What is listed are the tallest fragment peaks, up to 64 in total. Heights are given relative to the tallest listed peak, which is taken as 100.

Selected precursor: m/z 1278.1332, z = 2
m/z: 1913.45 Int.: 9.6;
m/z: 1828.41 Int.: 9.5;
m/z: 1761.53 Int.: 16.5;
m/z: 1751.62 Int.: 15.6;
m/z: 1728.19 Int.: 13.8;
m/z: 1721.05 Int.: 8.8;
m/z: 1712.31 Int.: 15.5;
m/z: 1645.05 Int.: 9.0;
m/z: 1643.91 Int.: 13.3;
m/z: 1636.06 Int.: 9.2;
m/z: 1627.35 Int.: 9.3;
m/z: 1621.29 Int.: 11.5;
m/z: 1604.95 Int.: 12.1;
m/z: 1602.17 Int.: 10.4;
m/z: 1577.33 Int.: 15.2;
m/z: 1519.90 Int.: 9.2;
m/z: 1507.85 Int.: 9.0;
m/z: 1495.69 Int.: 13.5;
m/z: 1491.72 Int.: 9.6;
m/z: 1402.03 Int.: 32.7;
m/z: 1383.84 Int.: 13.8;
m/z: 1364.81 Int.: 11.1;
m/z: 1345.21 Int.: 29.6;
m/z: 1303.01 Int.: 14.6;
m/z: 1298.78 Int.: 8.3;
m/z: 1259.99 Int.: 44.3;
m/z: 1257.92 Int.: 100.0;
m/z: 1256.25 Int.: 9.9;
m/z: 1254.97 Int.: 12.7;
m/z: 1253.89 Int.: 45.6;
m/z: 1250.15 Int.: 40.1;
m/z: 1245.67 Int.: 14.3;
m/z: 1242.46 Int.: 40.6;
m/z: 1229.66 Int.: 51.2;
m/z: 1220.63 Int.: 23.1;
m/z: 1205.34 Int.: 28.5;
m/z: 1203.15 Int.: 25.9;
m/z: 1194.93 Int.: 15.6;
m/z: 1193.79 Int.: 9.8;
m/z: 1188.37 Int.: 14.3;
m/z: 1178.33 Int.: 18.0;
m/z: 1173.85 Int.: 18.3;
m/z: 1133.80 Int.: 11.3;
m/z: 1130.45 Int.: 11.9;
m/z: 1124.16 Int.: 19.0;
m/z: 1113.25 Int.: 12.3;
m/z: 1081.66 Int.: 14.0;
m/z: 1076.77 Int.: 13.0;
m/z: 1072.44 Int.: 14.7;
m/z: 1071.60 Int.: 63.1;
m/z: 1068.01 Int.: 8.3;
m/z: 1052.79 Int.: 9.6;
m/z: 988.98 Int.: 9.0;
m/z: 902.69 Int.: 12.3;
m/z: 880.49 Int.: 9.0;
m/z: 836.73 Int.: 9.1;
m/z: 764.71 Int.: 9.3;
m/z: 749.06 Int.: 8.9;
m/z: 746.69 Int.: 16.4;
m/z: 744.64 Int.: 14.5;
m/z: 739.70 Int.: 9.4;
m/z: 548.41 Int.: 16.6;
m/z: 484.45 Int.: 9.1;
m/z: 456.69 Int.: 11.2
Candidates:
1. DSLVPGNWWVVENTDVVVNEAGR (confidence 0.85)
PTMs: none | Molecular formula: C113H171N31O37 | Precursor mass error: +2.6 ppm | Matched intensity: 15% | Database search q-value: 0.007 | Measured neutral mass: 2554.252 Da | Stretches of unproven order: D1-V10, N13-V16, V17-R23
Identified fragments: 484.45 -> a5, 744.64 -> y7, 1173.85 -> y11, 1253.89 -> b11, 1254.97 -> b11 13C, 1303.01 -> y12, 1364.81 -> b12-H2O, 1383.84 -> y13-H2O, 1402.03 -> y13

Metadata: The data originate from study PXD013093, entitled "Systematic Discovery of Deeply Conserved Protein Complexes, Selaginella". Sampled organism(s): Selaginella moellendorffii. Sample details: run type: fraction series; material: green tissue; extract: native protein extract, size exclusion chromatography; fraction: SEC fraction 40. Proteins were subjected to digestion with trypsin. Instrument: Orbitrap Fusion Lumos. The fragment scans are low resolution (about ±0.5 m/z).